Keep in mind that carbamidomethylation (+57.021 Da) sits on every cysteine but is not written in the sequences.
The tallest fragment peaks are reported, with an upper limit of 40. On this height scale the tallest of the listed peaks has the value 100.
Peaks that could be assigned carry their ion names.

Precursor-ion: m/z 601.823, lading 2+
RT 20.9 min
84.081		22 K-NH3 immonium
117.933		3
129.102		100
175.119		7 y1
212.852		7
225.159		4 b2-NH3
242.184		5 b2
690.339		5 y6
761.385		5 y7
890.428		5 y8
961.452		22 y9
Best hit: LKAEAEAESVR
Confidence in the match: secure
Modifications: none; Elemental formula: C50H87N15O19; Bonds covered: 5 of 10; Order taken from the database: L1-K2, E6-V10

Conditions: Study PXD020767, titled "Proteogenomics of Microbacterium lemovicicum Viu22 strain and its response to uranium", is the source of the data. The origin of the sample is Microbacterium sp. LEw-1055. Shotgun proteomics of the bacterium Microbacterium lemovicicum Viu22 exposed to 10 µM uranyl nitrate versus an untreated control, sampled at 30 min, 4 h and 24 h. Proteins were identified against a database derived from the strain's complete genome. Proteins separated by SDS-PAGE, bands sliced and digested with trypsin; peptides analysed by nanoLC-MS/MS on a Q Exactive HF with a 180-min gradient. Protein digestion was performed with trypsin. Tandem mass spectra were obtained on Q Exactive HF.